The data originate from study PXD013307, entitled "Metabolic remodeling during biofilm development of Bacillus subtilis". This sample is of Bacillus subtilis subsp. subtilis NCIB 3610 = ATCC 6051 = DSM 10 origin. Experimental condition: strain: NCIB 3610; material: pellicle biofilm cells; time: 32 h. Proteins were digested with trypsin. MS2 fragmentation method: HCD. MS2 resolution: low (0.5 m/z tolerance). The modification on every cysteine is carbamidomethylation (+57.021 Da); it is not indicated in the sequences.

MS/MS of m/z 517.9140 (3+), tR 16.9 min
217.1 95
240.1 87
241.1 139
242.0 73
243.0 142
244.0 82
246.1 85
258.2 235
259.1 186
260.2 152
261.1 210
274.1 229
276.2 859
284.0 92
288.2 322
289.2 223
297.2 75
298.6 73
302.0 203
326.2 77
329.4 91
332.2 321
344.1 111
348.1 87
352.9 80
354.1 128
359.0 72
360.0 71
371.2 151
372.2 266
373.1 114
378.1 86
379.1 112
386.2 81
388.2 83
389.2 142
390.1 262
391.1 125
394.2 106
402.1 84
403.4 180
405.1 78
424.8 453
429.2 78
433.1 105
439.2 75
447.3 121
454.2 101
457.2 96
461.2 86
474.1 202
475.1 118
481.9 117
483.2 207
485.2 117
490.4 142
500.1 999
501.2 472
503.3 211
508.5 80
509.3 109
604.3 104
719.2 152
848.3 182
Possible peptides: {"TSGKNESEDTLTNR": "99%"}
Mods: none | Monoisotopic mass: 1550.7172 Da | Explained intensity: 15% | Bond coverage: 6 of 13 | Protein match: Catalase X (katX, P94377) | Protein positions: 25-38 | Neutral mass: 1550.720 Da | Stretches of unproven order: T1-G3, K4-S7, T12-R14
Interpreted peaks:
246.1: b3
390.1: y3
424.8: y7++
485.2: y4-H2O
503.3: y4
604.3: y5
719.2: y6
848.3: y7